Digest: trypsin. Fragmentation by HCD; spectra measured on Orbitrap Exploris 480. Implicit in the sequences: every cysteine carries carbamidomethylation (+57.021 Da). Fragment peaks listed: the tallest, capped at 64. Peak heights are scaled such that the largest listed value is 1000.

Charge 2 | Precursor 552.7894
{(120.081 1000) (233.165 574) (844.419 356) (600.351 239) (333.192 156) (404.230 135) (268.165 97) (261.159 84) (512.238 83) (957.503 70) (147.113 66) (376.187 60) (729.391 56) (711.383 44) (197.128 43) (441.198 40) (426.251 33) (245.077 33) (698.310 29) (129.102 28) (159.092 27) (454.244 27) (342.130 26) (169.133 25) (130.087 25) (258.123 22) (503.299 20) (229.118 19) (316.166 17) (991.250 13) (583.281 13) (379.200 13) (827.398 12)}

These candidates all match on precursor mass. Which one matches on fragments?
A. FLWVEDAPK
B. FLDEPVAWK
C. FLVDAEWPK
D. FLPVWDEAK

Option B.

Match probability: 99%
Marked peaks:
120.08,Imm-F
233.17,a(2)
844.42,y(7)
600.35,y(5)
333.19,y(2)
404.23,y(3)
268.17,int. PVA
261.16,b(2)
957.50,y(8)
147.11,y(1)
376.19,b(3)
729.39,y(6)
711.38,y(6)-H2O
197.13,int. PV
441.20,int. DEPV
245.08,int. DE
129.10,y(1)-H2O
159.09,Imm-W
454.24,int. PVAW
342.13,int. DEP
169.13,int. PV-CO
130.09,y(1)-NH3
258.12,int. AW
503.30,y(4)
229.12,int. LD
316.17,y(2)-NH3
827.40,y(7)-NH3